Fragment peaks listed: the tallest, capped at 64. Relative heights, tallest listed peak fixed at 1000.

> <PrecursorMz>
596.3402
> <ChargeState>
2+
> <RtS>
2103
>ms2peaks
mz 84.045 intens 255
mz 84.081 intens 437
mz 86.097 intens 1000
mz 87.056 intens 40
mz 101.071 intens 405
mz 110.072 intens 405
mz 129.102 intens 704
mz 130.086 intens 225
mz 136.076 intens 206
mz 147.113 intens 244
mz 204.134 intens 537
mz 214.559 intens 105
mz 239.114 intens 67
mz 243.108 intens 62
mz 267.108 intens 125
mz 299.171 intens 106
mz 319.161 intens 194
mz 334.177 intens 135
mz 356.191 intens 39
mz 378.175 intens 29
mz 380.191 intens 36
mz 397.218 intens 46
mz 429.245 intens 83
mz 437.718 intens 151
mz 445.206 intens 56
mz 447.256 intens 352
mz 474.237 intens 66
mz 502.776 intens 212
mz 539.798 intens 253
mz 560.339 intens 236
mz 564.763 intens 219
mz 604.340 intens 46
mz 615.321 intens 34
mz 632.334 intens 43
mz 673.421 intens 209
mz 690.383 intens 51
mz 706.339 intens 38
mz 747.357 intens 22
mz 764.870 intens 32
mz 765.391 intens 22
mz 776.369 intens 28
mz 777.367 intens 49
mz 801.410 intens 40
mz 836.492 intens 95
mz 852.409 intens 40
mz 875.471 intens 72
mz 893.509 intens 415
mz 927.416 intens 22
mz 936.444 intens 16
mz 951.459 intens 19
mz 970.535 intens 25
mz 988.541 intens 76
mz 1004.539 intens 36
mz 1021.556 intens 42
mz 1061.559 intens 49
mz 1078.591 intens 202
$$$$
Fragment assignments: 84.05 -> imm. Q-17 | 84.08 -> imm. K-17 | 86.10 -> imm. L/I | 101.07 -> imm. Q | 129.10 -> y1-18 | 130.09 -> y1-17 | 136.08 -> imm. Y | 147.11 -> y1 | 204.13 -> y2 | 243.11 -> int. GQG | 299.17 -> b3 | 319.16 -> y3 | 334.18 -> int. GYL | 356.19 -> b4 | 429.25 -> y4-18 | 447.26 -> y4 | 502.78 -> y9-17^2 | 539.80 -> y10^2 | 560.34 -> y5 | 604.34 -> a6 | 632.33 -> b6 | 673.42 -> y6 | 836.49 -> y7 | 893.51 -> y8 | 970.54 -> b9-18 | 988.54 -> b9 | 1004.54 -> y9-17 | 1021.56 -> y9 | 1061.56 -> y10-17 | 1078.59 -> y10
Peptide call: IGQGYLIKDGK
Estimated probability: 99%
Not ruled out: none in contention
Molecular formula: C54H90N14O16
Error: -0.1 ppm
Bonds covered: 10 of 10
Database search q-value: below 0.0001
Species: Mus musculus

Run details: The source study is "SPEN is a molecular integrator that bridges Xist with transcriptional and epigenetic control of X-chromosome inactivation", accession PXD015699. The sample under study is from Mus musculus. Experimental condition: material: nuclear extract; extract: GFP-trap immunoprecipitate. The protease used was trypsin. Fragment spectra were generated by HCD and measured on Q Exactive HF-X.